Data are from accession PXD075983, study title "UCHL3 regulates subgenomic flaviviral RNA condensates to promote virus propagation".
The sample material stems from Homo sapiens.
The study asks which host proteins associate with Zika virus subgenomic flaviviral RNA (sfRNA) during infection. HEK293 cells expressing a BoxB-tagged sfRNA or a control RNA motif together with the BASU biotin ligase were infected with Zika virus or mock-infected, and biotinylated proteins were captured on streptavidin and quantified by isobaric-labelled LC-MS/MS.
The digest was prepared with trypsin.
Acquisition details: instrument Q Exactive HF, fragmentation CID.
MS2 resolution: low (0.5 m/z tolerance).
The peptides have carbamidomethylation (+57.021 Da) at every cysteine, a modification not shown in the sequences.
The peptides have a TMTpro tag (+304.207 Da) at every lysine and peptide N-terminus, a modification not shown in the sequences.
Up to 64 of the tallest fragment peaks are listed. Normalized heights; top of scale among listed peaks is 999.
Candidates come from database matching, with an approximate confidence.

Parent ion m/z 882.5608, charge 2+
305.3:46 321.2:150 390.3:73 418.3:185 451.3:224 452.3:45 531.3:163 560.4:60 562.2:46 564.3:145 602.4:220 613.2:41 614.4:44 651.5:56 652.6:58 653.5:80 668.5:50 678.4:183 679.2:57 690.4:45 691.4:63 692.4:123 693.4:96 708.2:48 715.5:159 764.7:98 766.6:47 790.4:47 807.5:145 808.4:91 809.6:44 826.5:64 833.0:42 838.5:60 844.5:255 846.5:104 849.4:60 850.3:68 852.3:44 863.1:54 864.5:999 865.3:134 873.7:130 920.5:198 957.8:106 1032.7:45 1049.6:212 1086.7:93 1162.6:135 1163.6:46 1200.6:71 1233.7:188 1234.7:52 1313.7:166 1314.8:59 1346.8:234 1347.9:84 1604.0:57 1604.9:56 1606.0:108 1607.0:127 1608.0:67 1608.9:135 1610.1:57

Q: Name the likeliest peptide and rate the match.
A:
#1 ILAIELENLK [very high, 99%]

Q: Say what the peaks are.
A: y1 451.3; y2 564.3; y3 678.4; y4 807.5; y5 920.5; y6 1049.6; y7 1162.6; y8 1233.7; y9 1346.8; b1 418.3; b2 531.3; b3 602.4; b4 715.5; b5 844.5; b7 1086.7; b8 1200.6; b9 1313.7; y4-NH3 790.4; b5-H2O 826.5; a1 390.3; precursor-H2O²⁺ 873.7; y1 iso1 452.3; y4 iso1 808.4; y7 iso1 1163.6; y8 iso1 1234.7; b9 iso1 1314.8; y9 iso1 1347.9